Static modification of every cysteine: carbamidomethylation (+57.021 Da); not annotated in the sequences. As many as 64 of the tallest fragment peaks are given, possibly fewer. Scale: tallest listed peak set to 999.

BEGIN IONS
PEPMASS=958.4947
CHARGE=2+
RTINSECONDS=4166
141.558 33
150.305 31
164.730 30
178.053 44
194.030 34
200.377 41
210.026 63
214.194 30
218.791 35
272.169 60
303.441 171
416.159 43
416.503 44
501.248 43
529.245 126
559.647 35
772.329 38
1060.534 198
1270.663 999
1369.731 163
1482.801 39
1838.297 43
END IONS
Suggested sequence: TMGGSIVPLPSMQTLMPR - 0.90
Mods: none
Error: +1.0 ppm
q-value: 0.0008
Order not shown by the fragments: T1-S5, P8-L9, P10-M16, P17-R18
Peak assignments: {"272.169": "y2", "1060.534": "y9", "1270.663": "y11", "1369.731": "y12", "1482.801": "y13", "416.159": "b5-H2O", "529.245": "b6-H2O"}

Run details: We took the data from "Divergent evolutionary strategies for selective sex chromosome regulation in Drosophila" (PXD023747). Sampled organism(s): Drosophila virilis. Recorded for this sample: treatment: FLAG pull-down of MSL2vir-FLAG; extract: anti-FLAG affinity purification, on-bead tryptic digest. enzyme=trypsin. Note that the data were acquired on Q Exactive HF with HCD fragmentation.